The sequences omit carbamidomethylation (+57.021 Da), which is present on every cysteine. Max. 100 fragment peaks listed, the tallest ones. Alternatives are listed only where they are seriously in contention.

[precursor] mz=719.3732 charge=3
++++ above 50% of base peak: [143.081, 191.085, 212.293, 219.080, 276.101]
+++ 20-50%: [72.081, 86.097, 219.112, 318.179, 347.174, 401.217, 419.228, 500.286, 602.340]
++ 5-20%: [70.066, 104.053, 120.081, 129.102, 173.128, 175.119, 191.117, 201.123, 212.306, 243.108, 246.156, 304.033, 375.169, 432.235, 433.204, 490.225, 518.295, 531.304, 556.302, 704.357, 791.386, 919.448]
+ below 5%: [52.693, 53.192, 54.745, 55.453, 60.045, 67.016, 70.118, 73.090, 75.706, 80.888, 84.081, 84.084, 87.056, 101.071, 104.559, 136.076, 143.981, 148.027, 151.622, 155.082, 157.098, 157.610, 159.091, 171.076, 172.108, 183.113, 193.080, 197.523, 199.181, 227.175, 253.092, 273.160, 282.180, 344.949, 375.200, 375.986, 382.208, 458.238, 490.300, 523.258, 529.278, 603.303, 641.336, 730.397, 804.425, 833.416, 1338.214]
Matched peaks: 60.045 is a1, 70.066 is immonium P, 72.081 is immonium V, 86.097 is immonium L/I, 87.056 is immonium N, 101.071 is immonium Q, 104.053 is immonium M, 129.102 is int(GV-CO), 155.082 is int(PG), 157.098 is int(GV), 159.091 is immonium W, 175.119 is y1, 191.085 is a2, 219.080 is b2, 243.108 is int(NQ), 246.156 is y2, 276.101 is b3, 347.174 is a4, 375.169 is b4, 382.208 is int(PGLN), 432.235 is y3, 523.258 is b10^2, 531.304 is y4, 556.302 is y10^2, 602.340 is y5, 730.397 is y6
Leading candidate: SMGVNDVRVSPGLNQAVWAR - 0.99
Calculated monoisotopic mass: 2155.0957 Da | Intensity explained: 50% | From protein: Large subunit ribosomal protein L31e (CNAG_00703, J9VFG4) | Order not shown by the fragments: S1-M2, N5-S10, P11-N14

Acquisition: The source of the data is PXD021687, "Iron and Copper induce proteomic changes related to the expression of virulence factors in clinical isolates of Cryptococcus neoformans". The sample was sourced from Cryptococcus neoformans VNI. The study asks how combined iron and copper exposure changes the cytoplasmic proteome of two clinical isolates of Cryptococcus neoformans var. grubii VNI with high and low pathogenicity. Each isolate was grown in minimal medium with or without 50 µM iron plus 500 µM copper, in four biological replicates, and the conditions were compared by label-free quantitative proteomics. Sample details: strain: clinical isolate 2807 (VNI); material: cytoplasmic protein extract of yeast cells; medium: minimal medium. Digested with trypsin. MS instrument: Q Exactive HF.